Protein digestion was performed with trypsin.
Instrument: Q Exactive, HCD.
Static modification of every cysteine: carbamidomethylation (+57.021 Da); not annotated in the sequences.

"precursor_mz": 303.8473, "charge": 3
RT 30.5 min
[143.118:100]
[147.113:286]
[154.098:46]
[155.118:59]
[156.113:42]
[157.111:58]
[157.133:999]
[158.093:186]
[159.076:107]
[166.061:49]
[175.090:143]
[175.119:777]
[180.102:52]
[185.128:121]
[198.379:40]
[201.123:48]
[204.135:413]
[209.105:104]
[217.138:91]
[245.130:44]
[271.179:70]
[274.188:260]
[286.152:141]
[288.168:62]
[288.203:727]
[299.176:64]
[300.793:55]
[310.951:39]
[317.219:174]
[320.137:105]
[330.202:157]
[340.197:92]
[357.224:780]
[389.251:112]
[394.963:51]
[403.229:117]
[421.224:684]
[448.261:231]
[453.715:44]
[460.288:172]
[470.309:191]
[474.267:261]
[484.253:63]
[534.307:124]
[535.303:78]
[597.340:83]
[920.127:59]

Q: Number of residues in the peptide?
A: 8 residues in total.

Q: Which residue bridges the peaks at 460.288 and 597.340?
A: Spacing 137.052 -> histidine (H), residue mass 137.059.

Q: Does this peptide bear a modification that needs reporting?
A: The answer is no.

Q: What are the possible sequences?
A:
- IQAHATLR | 98%

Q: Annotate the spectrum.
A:
y1 175.119
y2 288.203
y1-NH3 158.093
y4 460.288
y3 389.251
y5 597.340
y2-NH3 271.179
y5 2+ 299.176

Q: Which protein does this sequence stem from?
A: Dihydropyrimidine dehydrogenase [NADP(+)] (Dpyd, O89000), residues 22 to 29.

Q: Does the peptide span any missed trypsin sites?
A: There are none.

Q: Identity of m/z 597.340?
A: m/z 597.340 is due to y5, that is, the last 5 residues (HATLR), charge 1+.